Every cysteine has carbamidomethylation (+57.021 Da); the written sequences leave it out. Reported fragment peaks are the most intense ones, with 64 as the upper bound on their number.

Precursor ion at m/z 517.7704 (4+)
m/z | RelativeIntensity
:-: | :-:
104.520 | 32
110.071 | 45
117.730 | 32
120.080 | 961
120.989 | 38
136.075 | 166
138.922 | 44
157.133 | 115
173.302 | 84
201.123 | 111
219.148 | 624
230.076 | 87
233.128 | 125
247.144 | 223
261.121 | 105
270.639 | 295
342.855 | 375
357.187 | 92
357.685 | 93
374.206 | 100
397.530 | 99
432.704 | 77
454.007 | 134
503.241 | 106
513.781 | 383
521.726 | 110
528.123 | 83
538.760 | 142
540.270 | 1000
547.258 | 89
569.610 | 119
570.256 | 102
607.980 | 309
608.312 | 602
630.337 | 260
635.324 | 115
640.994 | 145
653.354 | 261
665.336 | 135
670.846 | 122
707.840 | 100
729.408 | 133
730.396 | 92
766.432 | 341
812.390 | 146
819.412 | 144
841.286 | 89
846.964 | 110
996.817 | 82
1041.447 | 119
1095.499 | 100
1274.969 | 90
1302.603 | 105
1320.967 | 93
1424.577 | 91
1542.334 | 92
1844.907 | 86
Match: FVAICHPLHYTVIMNPR
How sure: very likely
Theoretical neutral mass: 2067.0546 Da | Precursor error: -1.0 ppm | Share of listed intensity explained: 34% | Observed mass: 2067.052 Da | Residues whose order the peaks leave open: F1-V2, A3-I4, C5-T11, I13-R17
Annotation:
immonium H: 110.071
immonium F: 120.080
immonium Y: 136.075
a2: 219.148
b2: 247.144
y15+++: 607.980
y15+++ M+1: 608.312
y5: 630.337
y6: 729.408
y13++: 819.412

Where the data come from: The sample: run type: standard. Peptides were fragmented with HCD. These are synthetic peptides, not a digest.